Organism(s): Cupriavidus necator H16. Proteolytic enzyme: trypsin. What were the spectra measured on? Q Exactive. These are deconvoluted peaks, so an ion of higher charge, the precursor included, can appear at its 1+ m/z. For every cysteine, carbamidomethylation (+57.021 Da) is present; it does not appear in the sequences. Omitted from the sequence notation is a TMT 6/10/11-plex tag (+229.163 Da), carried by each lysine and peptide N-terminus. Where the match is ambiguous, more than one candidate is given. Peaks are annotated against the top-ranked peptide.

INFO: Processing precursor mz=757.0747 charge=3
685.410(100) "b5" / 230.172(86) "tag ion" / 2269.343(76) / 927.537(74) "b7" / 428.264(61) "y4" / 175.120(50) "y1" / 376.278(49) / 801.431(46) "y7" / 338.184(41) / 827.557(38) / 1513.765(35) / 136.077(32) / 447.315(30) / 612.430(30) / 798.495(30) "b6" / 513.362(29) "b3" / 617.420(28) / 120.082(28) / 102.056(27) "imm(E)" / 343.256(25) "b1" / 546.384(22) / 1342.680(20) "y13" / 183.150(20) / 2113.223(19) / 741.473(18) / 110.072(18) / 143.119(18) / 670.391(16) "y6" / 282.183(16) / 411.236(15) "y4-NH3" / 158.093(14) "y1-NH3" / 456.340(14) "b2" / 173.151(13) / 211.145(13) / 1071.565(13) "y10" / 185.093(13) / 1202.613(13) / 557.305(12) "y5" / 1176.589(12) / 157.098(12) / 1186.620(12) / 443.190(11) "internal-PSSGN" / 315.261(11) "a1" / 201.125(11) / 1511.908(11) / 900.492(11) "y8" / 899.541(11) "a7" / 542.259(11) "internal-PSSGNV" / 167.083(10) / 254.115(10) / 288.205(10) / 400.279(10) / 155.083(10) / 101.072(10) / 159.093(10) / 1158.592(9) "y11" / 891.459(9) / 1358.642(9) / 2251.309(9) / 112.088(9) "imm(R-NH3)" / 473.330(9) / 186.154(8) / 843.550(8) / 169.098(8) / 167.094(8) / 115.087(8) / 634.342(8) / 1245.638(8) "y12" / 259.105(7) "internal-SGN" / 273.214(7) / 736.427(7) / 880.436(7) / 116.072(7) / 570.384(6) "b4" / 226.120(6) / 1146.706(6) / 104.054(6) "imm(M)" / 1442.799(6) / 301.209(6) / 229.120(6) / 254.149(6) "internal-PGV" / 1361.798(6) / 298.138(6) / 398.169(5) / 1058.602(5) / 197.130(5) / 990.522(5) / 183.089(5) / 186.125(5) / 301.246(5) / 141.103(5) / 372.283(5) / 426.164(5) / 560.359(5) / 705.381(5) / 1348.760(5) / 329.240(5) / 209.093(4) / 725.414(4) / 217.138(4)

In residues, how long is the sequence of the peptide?
20 residues long.

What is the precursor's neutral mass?
A neutral mass of 2268.202 Da follows from (m/z − 1.00728) × 3.

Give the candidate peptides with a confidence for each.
{"ILGGDLEPSSGNVMLEPGVR": "secure"}

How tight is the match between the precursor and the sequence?
By calculation the m/z is 757.0735, which means an error of +1.6 ppm.